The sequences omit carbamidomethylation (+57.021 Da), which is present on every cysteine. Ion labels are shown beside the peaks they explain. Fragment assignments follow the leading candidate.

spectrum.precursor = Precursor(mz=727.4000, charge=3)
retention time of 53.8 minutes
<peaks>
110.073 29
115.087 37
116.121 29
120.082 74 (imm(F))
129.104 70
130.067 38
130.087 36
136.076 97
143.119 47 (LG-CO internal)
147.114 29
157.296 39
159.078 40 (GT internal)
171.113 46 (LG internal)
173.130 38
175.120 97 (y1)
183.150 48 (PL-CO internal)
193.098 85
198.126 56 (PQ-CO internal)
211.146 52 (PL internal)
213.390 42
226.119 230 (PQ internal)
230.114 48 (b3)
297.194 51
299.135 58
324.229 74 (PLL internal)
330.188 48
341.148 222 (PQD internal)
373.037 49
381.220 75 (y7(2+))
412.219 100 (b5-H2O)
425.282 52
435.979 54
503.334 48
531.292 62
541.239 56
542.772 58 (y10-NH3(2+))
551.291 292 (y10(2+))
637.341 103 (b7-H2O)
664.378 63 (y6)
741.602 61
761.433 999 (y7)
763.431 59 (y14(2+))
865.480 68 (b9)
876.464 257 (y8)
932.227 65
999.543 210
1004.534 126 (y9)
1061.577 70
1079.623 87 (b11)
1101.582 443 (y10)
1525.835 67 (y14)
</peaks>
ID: AGTLSPQPLLTPQDPTALGFR [90%]
Organism: Homo sapiens | Neutral mass: 2179.178 Da | Residues the ladder does not order: A1-T3, L4-Q7, P8-L9, L10-T11, T16-F20

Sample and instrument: This sample is of Homo sapiens origin. Peptides were produced with trypsin as the protease. Frag. method: HCD.